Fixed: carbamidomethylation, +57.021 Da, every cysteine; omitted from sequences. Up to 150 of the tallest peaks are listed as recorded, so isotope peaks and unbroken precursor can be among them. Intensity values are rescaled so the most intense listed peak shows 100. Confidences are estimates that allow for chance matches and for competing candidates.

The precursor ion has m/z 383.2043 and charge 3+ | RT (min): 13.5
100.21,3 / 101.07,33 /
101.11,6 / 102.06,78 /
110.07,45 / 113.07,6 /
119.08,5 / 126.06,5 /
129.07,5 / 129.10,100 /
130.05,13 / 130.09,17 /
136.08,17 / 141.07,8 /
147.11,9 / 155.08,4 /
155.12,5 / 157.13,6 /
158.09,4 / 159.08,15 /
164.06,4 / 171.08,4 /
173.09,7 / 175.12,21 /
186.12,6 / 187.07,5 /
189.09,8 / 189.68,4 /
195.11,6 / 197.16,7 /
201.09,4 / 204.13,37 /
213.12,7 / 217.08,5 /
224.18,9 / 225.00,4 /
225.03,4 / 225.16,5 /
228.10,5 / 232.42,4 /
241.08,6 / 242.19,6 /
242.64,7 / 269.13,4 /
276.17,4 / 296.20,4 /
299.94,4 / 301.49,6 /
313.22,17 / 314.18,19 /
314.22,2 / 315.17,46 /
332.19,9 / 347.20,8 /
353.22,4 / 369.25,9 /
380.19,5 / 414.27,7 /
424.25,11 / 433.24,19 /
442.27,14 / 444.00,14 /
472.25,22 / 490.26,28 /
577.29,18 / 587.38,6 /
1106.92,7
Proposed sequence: KLAEESGTQGK, probability 98%
Mods: none; Share of listed intensity explained: 62%; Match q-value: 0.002; Neutral mass: 1146.591 Da; Order taken from the database: K1-L2
Annotation: 129.10 y1-H2O+, 102.06 Imm-E, 315.17 y3-NH3+, 204.13 y2+, 101.07 Imm-Q, 490.26 y5+, 472.25 y5-H2O+, 314.18 y3-H2O+, 433.24 y4+, 577.29 y6+, 313.22 b3+, 130.09 y1-NH3+, 442.27 b4+, 424.25 b4-H2O+, 224.18 b2-H2O+, 332.19 y3+, 147.11 y1+, 414.27 a4+, 213.12 b4-NH3++, 186.12 y2-H2O+, 101.11 a1+, 242.19 b2+, 225.16 b2-NH3+, 296.20 b3-NH3+

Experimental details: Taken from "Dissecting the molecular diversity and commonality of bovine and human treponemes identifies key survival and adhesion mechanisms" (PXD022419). Sample details: material: cell pellet. The digest was prepared with trypsin. Measurements were performed with Q Exactive as the instrument.